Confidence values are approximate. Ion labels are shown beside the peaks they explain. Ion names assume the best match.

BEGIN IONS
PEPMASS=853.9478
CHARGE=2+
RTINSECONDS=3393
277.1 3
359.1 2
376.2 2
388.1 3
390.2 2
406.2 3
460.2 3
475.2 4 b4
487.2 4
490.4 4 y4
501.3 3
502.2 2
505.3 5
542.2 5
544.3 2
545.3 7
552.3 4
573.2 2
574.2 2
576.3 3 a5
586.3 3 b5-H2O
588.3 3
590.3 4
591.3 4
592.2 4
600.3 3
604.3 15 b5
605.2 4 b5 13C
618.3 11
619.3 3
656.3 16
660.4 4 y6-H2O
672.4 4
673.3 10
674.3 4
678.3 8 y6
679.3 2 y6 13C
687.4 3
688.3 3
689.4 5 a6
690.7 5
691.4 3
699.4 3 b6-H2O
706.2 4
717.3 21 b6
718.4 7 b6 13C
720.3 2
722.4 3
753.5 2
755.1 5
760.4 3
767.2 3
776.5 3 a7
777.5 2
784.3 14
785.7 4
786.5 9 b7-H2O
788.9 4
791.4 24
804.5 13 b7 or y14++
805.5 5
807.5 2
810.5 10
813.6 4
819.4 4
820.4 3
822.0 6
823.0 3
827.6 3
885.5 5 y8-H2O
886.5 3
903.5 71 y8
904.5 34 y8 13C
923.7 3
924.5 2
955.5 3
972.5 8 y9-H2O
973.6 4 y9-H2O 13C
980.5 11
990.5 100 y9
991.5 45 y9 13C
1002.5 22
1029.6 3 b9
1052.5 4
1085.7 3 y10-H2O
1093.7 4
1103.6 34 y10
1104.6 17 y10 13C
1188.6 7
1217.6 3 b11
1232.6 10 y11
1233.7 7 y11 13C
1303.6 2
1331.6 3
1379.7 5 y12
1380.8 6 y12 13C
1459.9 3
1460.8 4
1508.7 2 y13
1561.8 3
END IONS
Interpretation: VVEFEISPQSTLETK
Reliability: very strong, 99%
Alternative assignments: none close
PTMs: none | Calculated mass: 1705.8774 Da | Explained intensity: 59% | Protein: Neurexophilin-2 (Nxph2, Q61199) | Precursor neutral mass: 1705.881 Da | Residues the ladder does not order: P8-Q9, S10-T11, L12-K15

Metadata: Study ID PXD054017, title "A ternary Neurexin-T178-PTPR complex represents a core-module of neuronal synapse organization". The study's record names Mus musculus and Rattus norvegicus. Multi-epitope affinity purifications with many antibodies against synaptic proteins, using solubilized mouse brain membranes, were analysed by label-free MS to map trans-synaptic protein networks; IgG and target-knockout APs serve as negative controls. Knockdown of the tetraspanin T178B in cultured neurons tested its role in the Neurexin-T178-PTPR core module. The sample: material: brain membrane fraction; treatment: affinity purification with anti-NRX1-3; method: Orbitrap Elite, CID top10. The digesting enzyme was trypsin. The technique used to fragment the peptides was CID. Fragment m/z values are accurate only to about 0.5.